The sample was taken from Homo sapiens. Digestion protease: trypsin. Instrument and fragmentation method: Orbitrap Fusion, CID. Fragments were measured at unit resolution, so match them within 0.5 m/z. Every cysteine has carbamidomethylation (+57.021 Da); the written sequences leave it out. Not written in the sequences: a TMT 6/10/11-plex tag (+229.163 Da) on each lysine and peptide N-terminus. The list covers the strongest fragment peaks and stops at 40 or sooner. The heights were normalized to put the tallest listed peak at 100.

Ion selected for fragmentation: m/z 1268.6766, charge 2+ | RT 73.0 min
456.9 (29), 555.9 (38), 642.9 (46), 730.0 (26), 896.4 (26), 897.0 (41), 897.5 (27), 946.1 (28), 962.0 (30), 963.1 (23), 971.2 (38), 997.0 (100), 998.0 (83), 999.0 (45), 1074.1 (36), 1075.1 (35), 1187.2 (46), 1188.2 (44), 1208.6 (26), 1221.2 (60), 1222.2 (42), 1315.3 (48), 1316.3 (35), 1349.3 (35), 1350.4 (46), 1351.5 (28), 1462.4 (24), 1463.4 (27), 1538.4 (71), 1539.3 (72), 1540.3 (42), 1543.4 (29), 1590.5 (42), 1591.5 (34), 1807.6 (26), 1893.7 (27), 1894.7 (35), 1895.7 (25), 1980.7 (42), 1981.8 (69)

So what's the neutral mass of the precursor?
M = (m/z − 1.00728) × 2 = 2535.339 Da.

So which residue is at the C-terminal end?
R = arginine.

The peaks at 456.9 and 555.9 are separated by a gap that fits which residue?
The spacing comes out at 99.0. That corresponds to valine (V), residue mass 99.1.

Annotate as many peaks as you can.
y8 at 971.2 | y10 +SY at 1221.2 | y11 +Q at 1349.3 | y12 +L at 1462.4 | y13 +Q at 1590.5 | y17 at 1980.7 | b2 +QV at 456.9 | b3 +V at 555.9 | b5 +SS at 730.0 | b7 +SE at 946.1 | b8 +Q at 1074.1 | b9 +L at 1187.2 | b10 +Q at 1315.3 | y5 or b4 at 642.9 | y16 or b15 at 1893.7 | y10 13C at 1222.2 | b10 13C at 1316.3 | y13 13C at 1591.5

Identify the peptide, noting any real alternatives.
QVVSSSEQLQSYQAEIIELR
How sure: 0.99